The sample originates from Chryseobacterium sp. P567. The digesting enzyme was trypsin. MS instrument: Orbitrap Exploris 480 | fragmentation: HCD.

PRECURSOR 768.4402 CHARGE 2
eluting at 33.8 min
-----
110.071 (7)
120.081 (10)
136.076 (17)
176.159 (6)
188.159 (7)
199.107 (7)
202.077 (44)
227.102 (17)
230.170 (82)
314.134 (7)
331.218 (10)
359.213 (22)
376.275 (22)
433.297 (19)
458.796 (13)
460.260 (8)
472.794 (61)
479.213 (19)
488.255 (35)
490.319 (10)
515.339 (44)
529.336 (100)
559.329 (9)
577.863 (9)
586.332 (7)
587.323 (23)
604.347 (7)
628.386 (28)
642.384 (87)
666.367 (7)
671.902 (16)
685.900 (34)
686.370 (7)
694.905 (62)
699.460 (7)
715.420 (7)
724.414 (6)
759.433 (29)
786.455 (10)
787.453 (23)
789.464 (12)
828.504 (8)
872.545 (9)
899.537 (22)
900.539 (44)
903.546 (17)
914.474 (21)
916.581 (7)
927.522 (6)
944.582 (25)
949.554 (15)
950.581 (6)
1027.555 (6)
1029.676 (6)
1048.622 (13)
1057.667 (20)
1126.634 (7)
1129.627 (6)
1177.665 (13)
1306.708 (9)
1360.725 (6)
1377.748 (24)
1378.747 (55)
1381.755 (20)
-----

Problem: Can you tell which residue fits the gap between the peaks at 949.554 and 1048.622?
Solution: The distance between the peaks is 99.068, which fits the residue mass of valine (V), 99.068.

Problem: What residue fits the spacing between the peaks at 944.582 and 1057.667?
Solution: Delta = 113.085; match: leucine or isoleucine (L/I) (residue mass 113.084).

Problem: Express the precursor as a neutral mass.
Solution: Neutral mass = 2 × (m/z − 1.00728) = 1534.866 Da.

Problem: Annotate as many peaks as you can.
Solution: 479.213 y4 | 949.554 y6 +K[TMT6plex]L | 1048.622 y7 +V | 1177.665 y8 +E | 359.213 b1 +[TMT6plex]-E | 488.255 b2 +E | 587.323 b3 +V | 944.582 b4 +K[TMT6plex] | 472.794 b4²⁺ | 1057.667 b5 +L | 529.336 b5²⁺ | 577.863 b6²⁺ +P | 642.384 b7²⁺ +E | 685.900 b8²⁺ +S | 331.218 a1 | 460.260 a2 | 559.329 a3 | 916.581 a4 | 1029.676 a5 | 759.433 precursor-H2O²⁺ | 199.107 internal-PE-CO | 227.102 internal-PE | 314.134 internal-PES | 699.460 internal-EVK[TMT6plex]L | 120.081 immonium F | 230.170 cleaved tag

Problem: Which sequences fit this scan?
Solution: [TMT6plex]-EEVK[TMT6plex]LPESF [very strong, 99%]

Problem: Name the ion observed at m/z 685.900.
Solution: m/z 685.900, ion b8²⁺, the first 8 residues (EEVKLPES), charge 2+.